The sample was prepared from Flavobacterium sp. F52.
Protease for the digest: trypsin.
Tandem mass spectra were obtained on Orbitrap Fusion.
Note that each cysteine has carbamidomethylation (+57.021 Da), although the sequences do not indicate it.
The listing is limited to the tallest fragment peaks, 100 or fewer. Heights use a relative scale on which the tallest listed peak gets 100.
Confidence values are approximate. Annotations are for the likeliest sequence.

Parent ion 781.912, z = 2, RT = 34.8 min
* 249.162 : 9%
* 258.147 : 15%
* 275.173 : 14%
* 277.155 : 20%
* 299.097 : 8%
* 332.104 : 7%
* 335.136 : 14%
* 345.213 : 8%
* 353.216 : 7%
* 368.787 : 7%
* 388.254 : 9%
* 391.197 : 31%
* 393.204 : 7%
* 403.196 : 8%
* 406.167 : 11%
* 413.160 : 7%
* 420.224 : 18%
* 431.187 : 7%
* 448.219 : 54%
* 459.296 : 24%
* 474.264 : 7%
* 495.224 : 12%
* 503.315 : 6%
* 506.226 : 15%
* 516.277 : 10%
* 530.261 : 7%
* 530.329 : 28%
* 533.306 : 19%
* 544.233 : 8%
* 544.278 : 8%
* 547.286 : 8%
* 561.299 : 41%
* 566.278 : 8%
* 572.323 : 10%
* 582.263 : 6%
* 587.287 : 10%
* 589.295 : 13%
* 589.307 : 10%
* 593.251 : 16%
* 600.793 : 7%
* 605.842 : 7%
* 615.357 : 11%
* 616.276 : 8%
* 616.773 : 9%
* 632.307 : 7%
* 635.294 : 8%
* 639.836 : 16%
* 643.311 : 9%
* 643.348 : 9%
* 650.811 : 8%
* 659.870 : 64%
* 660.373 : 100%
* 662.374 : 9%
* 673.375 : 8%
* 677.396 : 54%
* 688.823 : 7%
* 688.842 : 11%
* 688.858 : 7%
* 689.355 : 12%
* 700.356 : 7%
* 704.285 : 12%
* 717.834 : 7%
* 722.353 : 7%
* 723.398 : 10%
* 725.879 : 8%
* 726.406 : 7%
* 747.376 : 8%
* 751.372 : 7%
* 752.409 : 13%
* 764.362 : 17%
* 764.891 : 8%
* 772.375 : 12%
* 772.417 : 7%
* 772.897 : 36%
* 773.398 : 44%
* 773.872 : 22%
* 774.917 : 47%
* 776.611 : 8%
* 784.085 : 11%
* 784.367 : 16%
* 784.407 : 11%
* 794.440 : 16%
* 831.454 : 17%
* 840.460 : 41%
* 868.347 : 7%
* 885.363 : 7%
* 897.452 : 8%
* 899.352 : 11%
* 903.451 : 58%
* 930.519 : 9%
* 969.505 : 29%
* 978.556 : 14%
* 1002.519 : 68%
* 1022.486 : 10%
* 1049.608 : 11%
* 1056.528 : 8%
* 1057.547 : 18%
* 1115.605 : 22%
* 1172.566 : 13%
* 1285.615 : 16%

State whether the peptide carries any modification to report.
No, nothing to report.

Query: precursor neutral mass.
1561.809 Da, from (m/z − 1.00728) × 2.

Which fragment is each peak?
474.264: y(4), 1115.605: y(10), 639.836: y(11)^2, 448.219: b(4), 561.299: b(5), 660.373: b(6), 903.451: b(8), 1002.519: b(9), 431.187: b(4)-NH3, 544.278: b(5)-NH3, 643.348: b(6)-NH3, 772.375: b(7)-NH3, 420.224: a(4), 533.306: a(5), 772.897: parent-H2O^2, 773.398: parent-NH3^2, 335.136: internal GNY, 391.197: internal NYL

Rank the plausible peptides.
1. IGNYLVENVSEVAR: near certain, 99%

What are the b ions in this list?
b4, b5, b6, b8 and b9.

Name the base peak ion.
Peak m/z 660.373 -> b(6): the first 6 residues (IGNYLV), charge 1+.

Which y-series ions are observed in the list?
y4, y10 and y11.